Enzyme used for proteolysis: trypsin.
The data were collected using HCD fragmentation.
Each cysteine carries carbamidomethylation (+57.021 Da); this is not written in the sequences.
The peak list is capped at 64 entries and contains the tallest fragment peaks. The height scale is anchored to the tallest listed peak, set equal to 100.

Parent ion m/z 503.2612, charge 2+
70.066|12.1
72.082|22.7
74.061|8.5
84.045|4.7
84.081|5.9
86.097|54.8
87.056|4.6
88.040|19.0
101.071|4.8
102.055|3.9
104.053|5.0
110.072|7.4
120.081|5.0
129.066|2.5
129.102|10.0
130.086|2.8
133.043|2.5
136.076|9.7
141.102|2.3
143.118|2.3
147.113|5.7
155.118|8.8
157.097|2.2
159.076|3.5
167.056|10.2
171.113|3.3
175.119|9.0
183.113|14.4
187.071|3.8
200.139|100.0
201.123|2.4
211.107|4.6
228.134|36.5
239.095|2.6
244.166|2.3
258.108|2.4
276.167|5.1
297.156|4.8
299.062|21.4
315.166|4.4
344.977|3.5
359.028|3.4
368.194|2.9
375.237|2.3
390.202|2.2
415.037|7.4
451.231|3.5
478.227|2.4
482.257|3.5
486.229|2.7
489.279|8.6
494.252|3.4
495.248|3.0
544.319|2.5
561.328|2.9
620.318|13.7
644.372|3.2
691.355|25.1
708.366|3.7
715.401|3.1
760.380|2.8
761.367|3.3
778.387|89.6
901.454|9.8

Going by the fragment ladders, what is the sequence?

Neutral mass 1004.508 Da (precursor m/z 503.2612, 2+).

y ions in order from the C-terminus, measured from water plus a proton (19.018):
y1 175.119: +156.101 = R
y2 276.167: +101.048 = T
y3 375.237: +99.070 = V
y4 489.279: +114.042 = N
y5 620.318: +131.039 = M
y6 691.355: +71.037 = A
y7 778.387: +87.032 = S
From the end of the y ladder to the whole peptide (MH+): 227.13 = tentatively A + R, or L/I + N, or Q + V, order unknown

The b ions, taken from the N-terminus, build up from a proton (1.007):
b2 228.134: +227.127 = tentatively A + R, or L/I + N, or Q + V, order unknown
b3 315.166: +87.032 = S

That gives [227.127]SAMNVTR; these steps do not settle the rest.

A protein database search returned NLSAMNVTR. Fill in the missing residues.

- NL: calculated 227.127, observed 227.127
Calculated mass 1004.507 Da; observed 1004.508 Da.

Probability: 0.99
Labelled peaks:
72.08: imm. V
74.06: imm. T
86.10: imm. L/I
87.06: a1
104.05: imm. M
159.08: internal SA
175.12: y1
183.11: internal LS-H2O
200.14: a2
201.12: internal LS
211.11: b2-NH3
228.13: b2
276.17: y2
297.16: b3-H2O
315.17: b3
368.19: b4-H2O
375.24: y3
489.28: y4
494.25: p-H2O²⁺
620.32: y5
691.36: y6
760.38: y7-H2O
761.37: y7-NH3
778.39: y7